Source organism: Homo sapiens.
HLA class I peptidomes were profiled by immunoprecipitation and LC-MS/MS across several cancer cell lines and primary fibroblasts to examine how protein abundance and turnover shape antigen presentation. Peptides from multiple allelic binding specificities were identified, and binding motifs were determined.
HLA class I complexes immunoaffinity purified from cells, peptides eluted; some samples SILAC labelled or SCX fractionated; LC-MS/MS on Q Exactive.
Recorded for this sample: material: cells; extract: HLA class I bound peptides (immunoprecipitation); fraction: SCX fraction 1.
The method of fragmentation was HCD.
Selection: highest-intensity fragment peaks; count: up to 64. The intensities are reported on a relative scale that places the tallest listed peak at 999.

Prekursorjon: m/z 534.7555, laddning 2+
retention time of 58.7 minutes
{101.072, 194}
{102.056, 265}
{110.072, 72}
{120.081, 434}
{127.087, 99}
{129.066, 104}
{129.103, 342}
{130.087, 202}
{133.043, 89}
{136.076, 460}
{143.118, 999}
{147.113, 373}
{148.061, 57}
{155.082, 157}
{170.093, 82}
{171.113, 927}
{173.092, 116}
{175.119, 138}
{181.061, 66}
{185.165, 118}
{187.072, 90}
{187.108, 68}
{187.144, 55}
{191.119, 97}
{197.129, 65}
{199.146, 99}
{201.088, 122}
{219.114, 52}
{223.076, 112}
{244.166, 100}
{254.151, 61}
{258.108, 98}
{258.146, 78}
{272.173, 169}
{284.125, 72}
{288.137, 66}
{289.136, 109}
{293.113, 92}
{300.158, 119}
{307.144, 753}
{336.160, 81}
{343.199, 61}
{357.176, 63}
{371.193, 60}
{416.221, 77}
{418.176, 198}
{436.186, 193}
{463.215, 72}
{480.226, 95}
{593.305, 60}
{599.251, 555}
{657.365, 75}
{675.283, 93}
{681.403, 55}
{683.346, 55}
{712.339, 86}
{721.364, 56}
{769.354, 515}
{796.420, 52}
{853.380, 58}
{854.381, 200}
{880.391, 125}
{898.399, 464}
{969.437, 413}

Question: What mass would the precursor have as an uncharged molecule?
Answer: Using (m/z − 1.00728) × 2, the mass is 1067.496 Da.

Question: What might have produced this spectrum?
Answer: VAEGIYEC(cam)K
Probability: 99%
Not ruled out: none in contention

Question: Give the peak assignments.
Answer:
- 147.11: y1
- 307.14: y2
- 436.19: y3
- 599.25: y4
- 712.34: y5
- 769.35: y6
- 898.40: y7
- 969.44: y8
- 171.11: b2
- 300.16: b3
- 357.18: b4
- 129.10: y1-H2O
- 130.09: y1-NH3
- 289.14: y2-H2O
- 418.18: y3-H2O
- 880.39: y7-H2O
- 143.12: a2
- 173.09: AE-CO internal
- 187.07: EG internal
- 201.09: AE internal
- 258.11: AEG internal
- 293.11: YE internal
- 371.19: AEGI internal
- 102.06: imm. E
- 133.04: imm. C(cam)
- 136.08: imm. Y

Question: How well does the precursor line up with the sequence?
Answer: A theoretical m/z of 534.7551 puts the error at +0.7 ppm.

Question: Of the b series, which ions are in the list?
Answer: b2, b3 and b4.

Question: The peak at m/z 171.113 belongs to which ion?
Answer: That's b2 at m/z 171.113, in other words the first 2 residues (VA), charge 1+.

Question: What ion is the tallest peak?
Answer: The peak at m/z 143.118 is the ion a2, which here means the first 2 residues (VA), charge 1+, minus CO.